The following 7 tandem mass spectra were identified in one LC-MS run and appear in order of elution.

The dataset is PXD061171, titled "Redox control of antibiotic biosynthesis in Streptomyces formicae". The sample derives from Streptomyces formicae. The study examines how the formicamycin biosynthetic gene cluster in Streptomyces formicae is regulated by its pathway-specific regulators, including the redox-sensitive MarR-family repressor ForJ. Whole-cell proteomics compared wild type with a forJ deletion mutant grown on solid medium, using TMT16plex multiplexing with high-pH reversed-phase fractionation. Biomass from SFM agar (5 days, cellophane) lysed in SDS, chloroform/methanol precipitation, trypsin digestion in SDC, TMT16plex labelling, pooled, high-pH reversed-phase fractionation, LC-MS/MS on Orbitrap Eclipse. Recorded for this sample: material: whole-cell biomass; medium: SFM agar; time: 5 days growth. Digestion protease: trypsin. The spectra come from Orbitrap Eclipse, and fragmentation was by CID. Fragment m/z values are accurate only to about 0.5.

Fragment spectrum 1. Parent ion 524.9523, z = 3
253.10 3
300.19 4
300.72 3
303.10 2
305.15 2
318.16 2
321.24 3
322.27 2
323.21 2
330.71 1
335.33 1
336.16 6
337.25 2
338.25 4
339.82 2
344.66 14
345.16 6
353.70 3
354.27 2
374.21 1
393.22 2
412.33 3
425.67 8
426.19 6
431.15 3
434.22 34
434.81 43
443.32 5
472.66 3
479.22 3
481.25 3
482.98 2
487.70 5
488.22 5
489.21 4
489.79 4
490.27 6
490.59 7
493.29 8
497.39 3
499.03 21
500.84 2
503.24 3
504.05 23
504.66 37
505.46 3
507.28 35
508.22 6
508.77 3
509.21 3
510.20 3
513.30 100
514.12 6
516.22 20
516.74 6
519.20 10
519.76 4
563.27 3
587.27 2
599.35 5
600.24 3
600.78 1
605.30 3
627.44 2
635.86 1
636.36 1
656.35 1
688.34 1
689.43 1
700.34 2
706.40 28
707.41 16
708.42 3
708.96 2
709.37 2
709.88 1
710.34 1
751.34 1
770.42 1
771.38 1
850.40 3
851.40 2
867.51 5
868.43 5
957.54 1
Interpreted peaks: y3 +GAR 303.10; y5 +GA 431.15; y7(2+) +PA 300.19; y10 +PNG 867.51; y10(2+) 434.22; b3 +[TMTpro]-AAG 504.05; b4 +T 605.30; b5 +T 706.40; precursor-H2O(3+) 519.20; b5 isotope 707.41
Possible identities:
1. [TMTpro]-AAGTTPNGPAGAGAR - high, 99%
Source protein: Hydrolase in cluster with formaldehyde/S-nitrosomycothiol reductase MscR (KY5_7791, A0A291QM78)
Organism: Streptomyces formicae

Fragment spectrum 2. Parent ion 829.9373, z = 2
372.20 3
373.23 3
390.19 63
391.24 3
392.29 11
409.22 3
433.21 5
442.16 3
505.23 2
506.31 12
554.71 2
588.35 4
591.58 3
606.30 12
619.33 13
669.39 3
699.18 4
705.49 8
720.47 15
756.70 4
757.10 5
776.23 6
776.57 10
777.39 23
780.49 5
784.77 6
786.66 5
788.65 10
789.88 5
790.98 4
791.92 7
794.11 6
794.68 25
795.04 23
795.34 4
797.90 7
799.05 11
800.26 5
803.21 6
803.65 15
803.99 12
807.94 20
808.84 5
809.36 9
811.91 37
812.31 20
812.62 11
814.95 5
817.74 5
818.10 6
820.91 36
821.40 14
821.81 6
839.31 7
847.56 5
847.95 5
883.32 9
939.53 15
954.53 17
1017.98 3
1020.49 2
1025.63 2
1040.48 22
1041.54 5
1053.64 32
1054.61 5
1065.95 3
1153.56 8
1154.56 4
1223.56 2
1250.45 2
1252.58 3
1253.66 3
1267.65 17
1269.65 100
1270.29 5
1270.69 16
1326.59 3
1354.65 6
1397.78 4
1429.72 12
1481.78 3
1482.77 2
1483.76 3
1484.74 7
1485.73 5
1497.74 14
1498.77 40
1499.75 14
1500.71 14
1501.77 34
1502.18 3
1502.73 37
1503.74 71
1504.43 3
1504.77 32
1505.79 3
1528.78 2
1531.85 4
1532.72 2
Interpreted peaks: y4 390.19; y5 +D 505.23; y6 +T 606.30; y7 +V 705.49; y8 +A 776.57; y9 +Y 939.53; y10 +T 1040.48; y11 +L 1153.56; y12 +N 1267.65; b1 +[TMTpro]-S 392.29; b2 +N 506.31; b3 +L 619.33; b4 +T 720.47; b6 +YA 954.53; b7 +V 1053.64; b9 +TD 1269.65; b11 +GA 1397.78; b12 +S 1484.74; y4-H2O 372.20; y4-NH3 373.23; y6-H2O 588.35; b9-NH3 1252.58; a7 1025.63; precursor-H2O(2+) 820.91; y4 isotope 391.24; y10 isotope 1041.54; b7 isotope 1054.61; b12 isotope 1485.73
Possible identities:
1. [TMTpro]-SNLTYAVTDGASR - high, 99%
Source protein: Putative aminoglycoside phosphotransferase (KY5_1548, A0A291Q4Z1)
Organism: Streptomyces formicae

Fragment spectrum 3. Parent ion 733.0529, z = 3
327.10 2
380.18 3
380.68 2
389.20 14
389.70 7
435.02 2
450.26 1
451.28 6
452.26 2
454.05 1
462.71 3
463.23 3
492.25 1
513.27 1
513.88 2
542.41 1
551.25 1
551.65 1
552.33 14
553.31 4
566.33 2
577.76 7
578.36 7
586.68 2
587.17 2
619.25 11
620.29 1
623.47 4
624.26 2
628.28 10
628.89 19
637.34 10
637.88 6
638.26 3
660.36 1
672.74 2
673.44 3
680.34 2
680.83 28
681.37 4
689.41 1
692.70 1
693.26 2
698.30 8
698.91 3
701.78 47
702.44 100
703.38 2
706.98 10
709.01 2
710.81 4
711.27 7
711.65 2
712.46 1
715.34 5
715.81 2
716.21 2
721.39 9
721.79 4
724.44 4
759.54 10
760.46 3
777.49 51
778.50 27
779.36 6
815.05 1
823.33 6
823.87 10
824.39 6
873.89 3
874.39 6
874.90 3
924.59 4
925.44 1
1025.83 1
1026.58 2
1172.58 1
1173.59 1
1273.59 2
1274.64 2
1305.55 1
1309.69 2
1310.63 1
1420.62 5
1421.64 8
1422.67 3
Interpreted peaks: y1 +K[TMTpro] 451.28; y2 +T 552.33; y3 +A 623.47; y4 +G 680.34; y5 +P 777.49; y5(2+) 389.20; y6 +F 924.59; y12(2+) 721.39; b8(2+) 586.68; b9 +T 1273.59; b9(2+) 637.34; b10 +F 1420.62; b10(2+) 710.81; b13(2+) +PGA 823.87; b8-H2O(2+) 577.76; b9-H2O(2+) 628.28; b10-H2O(2+) 701.78; b11(2+) or y5-H2O 759.54; y1 isotope 452.26; y2 isotope 553.31; y5 isotope 778.50; y6 isotope 925.44; b9 isotope 1274.64
Possible identities:
1. [TMTpro]-EYC[Carbamidomethyl]ATATATFPGATK[TMTpro] - high, 99%
Source protein: D-alanyl-D-alanine carboxypeptidase (KY5_4949c, A0A291QEN1)
Organism: Streptomyces formicae

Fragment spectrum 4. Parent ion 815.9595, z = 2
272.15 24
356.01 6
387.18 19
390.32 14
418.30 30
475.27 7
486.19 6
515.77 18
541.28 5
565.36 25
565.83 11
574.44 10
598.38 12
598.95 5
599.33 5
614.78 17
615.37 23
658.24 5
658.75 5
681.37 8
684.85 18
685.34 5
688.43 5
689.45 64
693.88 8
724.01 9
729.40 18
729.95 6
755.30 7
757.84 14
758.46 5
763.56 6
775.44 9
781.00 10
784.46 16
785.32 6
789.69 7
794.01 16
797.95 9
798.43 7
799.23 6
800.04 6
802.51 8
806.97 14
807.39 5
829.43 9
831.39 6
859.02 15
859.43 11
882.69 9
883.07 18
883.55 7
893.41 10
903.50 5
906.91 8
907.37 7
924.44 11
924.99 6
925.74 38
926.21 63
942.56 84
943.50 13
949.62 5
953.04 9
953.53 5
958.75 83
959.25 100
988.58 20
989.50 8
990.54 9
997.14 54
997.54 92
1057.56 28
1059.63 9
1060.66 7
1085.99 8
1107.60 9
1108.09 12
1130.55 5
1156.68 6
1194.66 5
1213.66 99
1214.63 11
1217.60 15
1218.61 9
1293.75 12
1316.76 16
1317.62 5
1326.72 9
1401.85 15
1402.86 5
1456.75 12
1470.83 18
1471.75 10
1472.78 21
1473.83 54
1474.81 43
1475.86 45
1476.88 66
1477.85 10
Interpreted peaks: y7 829.43; y8 +L 942.56; y9 +D 1057.56; y10 +V 1156.68; y11 +G 1213.66; b1 +[TMTpro]-I 418.30; b2 +G 475.27; b3 +V 574.44; b4 +D 689.45; b5 +L 802.51; b6 +T 903.50; b7 +S 990.54; b9 +FG 1194.66; b10 +V 1293.75; b11 +Y 1456.75; b5-H2O 784.46; a1 390.32; precursor-H2O(2+) 806.97; b5-H2O isotope 785.32; y8 isotope 943.50; y11 isotope 1214.63
Possible identities:
1. [TMTpro]-IGVDLTSFGVYR - high, 99%
Source protein: Peptidase M6-like domain-containing protein (KY5_8028c, A0A291QND1)
Organism: Streptomyces formicae

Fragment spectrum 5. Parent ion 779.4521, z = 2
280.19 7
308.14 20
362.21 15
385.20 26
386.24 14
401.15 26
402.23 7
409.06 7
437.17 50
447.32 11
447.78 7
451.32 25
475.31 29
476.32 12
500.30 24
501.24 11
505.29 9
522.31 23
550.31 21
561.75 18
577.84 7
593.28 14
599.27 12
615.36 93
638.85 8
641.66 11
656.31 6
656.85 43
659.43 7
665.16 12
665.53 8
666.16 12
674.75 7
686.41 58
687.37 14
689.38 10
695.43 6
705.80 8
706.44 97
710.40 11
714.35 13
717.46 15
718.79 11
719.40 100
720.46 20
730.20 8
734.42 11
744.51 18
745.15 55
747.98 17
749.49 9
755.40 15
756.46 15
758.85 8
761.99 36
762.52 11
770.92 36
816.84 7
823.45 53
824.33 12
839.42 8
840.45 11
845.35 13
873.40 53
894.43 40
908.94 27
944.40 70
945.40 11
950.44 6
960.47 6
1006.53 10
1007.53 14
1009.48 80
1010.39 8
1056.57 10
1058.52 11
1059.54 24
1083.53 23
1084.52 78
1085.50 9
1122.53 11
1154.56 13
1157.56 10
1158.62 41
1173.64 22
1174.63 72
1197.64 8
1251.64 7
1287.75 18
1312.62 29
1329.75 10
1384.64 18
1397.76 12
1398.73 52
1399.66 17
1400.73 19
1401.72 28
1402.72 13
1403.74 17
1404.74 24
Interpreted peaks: y3 +IPR 385.20; y4 +D 500.30; y7 +PLE 839.42; y9 +PF 1083.53; b1 +[TMTpro]-G 362.21; b2 +L 475.31; b4 +PF 719.40; b7 +PLE 1058.52; b8 +D 1173.64; a2 447.32; b2 isotope 476.32; y4 isotope 501.24; b4 isotope 720.46
Possible identities:
1. [TMTpro]-GLPFPLEDIPR - fairly high, 90%

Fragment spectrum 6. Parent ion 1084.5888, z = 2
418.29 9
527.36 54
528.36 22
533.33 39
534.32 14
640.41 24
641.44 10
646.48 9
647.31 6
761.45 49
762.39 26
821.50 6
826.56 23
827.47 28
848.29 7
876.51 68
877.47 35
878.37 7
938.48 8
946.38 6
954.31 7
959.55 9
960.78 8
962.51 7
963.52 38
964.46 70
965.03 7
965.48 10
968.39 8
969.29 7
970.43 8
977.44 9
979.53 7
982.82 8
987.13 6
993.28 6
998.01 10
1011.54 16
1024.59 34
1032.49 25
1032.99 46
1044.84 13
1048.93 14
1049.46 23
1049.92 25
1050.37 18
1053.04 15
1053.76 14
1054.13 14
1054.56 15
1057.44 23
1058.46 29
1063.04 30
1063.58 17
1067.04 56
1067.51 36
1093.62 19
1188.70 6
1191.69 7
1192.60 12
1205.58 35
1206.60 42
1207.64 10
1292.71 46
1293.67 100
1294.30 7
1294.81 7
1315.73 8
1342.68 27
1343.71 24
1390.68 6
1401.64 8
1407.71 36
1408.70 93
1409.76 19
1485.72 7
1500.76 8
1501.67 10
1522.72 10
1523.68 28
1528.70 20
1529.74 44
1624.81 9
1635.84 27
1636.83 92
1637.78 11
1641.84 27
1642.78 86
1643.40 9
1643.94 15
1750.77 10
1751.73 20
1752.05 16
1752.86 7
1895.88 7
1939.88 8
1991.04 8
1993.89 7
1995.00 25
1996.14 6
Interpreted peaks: y5 527.36; y6 +L 640.41; y7 +W 826.56; y8 +H 963.52; y10 +VE 1191.69; y11 +T 1292.71; y12 +D 1407.71; y13 +D 1522.72; y14 +L 1635.84; y15 +D 1750.77; b1 +[TMTpro]-L 418.29; b2 +D 533.33; b3 +L 646.48; b4 +D 761.45; b5 +D 876.51; b6 +T 977.44; b8 +VE 1205.58; b9 +H 1342.68; b10 +W 1528.70; b11 +L 1641.84; b11(2+) 821.50; y8-NH3 946.38; y12-NH3 1390.68; b6-H2O 959.55; b8-NH3 1188.70; a10 1500.76; y5 isotope 528.36; b2 isotope 534.32; y6 isotope 641.44; b4 isotope 762.39; b5 isotope 877.47; b9 isotope 1343.71
Possible identities:
1. [TMTpro]-LDLDDTVEHWLPGVVR - high, 99%
Source protein: D-alanyl-D-alanine carboxypeptidase (KY5_2683c, A0A291Q7J8)
Organism: Streptomyces formicae

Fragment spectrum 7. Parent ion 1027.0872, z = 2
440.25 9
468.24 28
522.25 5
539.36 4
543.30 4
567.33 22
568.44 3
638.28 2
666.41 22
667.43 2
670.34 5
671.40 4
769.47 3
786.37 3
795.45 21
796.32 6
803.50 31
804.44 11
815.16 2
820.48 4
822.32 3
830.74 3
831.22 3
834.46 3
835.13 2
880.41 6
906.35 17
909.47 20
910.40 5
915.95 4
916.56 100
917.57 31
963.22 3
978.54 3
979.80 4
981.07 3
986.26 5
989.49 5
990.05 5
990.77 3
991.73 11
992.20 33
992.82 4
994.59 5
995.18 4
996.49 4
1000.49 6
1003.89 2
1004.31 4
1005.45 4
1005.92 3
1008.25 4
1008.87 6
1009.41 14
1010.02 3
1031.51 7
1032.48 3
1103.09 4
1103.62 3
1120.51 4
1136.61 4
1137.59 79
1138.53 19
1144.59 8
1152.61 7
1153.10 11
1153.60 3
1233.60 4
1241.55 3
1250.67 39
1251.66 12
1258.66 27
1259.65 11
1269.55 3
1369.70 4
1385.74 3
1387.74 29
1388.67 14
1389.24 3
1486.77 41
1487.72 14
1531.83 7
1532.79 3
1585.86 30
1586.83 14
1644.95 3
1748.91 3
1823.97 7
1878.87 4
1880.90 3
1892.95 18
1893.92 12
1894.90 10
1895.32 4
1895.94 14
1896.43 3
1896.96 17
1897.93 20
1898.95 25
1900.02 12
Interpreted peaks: y4 522.25; y7 +PAL 803.50; y8 +L 916.56; y9 +D 1031.51; y10 +I 1144.59; y11 +N 1258.66; y12 +E 1387.74; y13 +V 1486.77; y14 +V 1585.86; b1 +[TMTpro]-Y 468.24; b2 +V 567.33; b3 +V 666.41; b4 +E 795.45; b5 +N 909.47; b7 +ID 1137.59; b8 +L 1250.67; b11 +PAL 1531.83; b12 +L 1644.95; y7-NH3 786.37; y12-H2O 1369.70; b7-NH3 1120.51; b8-NH3 1233.60; a1 440.25; a2 539.36; a6 994.59; b2 isotope 568.44; b3 isotope 667.43; b4 isotope 796.32; y7 isotope 804.44; b5 isotope 910.40; y8 isotope 917.57; y9 isotope 1032.48; b7 isotope 1138.53; b8 isotope 1251.66; y11 isotope 1259.65; y12 isotope 1388.67; y13 isotope 1487.72; b11 isotope 1532.79; y14 isotope 1586.83
Possible identities:
1. [TMTpro]-YVVENIDLPALLAYR - high, 99%
Source protein: ATP-grasp domain-containing protein (KY5_4723, A0A291QDG3)
Organism: Streptomyces formicae